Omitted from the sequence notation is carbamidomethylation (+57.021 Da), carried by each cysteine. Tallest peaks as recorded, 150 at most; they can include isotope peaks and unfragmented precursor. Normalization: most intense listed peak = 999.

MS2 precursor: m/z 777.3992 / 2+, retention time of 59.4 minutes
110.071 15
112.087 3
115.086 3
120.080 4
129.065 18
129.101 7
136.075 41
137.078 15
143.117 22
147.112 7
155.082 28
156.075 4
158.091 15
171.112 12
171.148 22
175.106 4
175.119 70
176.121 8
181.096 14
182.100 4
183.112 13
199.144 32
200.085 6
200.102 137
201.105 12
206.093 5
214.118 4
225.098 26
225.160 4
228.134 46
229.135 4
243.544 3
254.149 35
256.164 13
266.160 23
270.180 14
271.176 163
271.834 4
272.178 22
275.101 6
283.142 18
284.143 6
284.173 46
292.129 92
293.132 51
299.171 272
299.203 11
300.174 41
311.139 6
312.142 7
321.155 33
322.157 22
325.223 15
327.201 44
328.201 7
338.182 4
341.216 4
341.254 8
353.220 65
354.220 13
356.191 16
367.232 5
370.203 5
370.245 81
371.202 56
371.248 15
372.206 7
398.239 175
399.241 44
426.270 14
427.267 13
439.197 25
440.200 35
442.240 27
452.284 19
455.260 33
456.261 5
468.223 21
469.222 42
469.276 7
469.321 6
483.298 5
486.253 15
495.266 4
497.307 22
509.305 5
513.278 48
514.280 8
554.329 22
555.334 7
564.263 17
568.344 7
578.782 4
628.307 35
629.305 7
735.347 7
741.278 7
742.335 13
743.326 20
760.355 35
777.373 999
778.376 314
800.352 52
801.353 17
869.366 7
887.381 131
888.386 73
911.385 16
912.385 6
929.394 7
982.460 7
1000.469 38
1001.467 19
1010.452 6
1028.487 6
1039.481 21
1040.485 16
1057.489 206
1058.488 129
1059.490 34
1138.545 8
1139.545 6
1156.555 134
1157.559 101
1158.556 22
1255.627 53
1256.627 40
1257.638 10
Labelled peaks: 147.112 is y1+ +K, 284.173 is y2+ +H, 371.202 is y3+ +S, 442.240 is y4+ +A, 513.278 is y5+ +A, 628.307 is y6+ +D, 743.326 is y7+ +D, 800.352 is y8+ +G, 887.381 is y9+ +S, 1000.469 is y10+ +I, 1057.489 is y11+ +G, 1156.555 is y12+ +V, 578.782 is y12++, 1255.627 is y13+ +V, 129.065 is b2+ +AG, 200.102 is b3+ +A, 299.171 is b4+ +V, 398.239 is b5+ +V, 497.307 is b6+ +V, 554.329 is b7+ +G, 129.101 is y1-H2O+, 266.160 is y2-H2O+, 495.266 is y5-H2O+, 869.366 is y9-H2O+, 982.460 is y10-H2O+, 1039.481 is y11-H2O+, 1138.545 is y12-H2O+, 271.176 is a4+, 370.245 is a5+, 143.117 is int AV-CO, 171.112 is int AV, 171.148 is int VV-CO, 199.144 is int VV, 225.098 is int SH, 228.134 is int GAV, 256.164 is int VVG, 270.180 is int AVV, 327.201 is int GAVV, 110.071 is immonium H, 201.105 is b3+ isotope, 229.135 is int GAV isotope, 272.178 is a4+ isotope, 300.174 is b4+ isotope, 328.201 is int GAVV isotope, 371.248 is a5+ isotope, 372.206 is y3+ isotope, 399.241 is b5+ isotope, 514.280 is y5+ isotope, 555.334 is b7+ isotope, 629.305 is y6+ isotope, 801.353 is y8+ isotope, 888.386 is y9+ isotope, 1001.467 is y10+ isotope, 1040.485 is y11-H2O+ isotope, 1058.488 is y11+ isotope, 1059.490 is y11+ 2nd isotope, 1139.545 is y12-H2O+ isotope, 1157.559 is y12+ isotope, 1158.556 is y12+ 2nd isotope, 1256.627 is y13+ isotope, 1257.638 is y13+ 2nd isotope
Proposed sequence: AGAVVVGISGDDAASHK (99%)
Modified residues: none
Precursor mass error: -0.4 ppm
Backbone bonds with an ion: 15 of 16
Neutral mass: 1552.784 Da
Order not shown by the fragments: A1-G2

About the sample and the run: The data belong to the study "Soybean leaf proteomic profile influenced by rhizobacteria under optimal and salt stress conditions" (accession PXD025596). In terms of species, the sample is from Glycine max. The sample: material: leaf; setting: growth chamber, vermiculite; time: 28 days after planting. The digest was prepared with trypsin. Instrument: Q Exactive HF.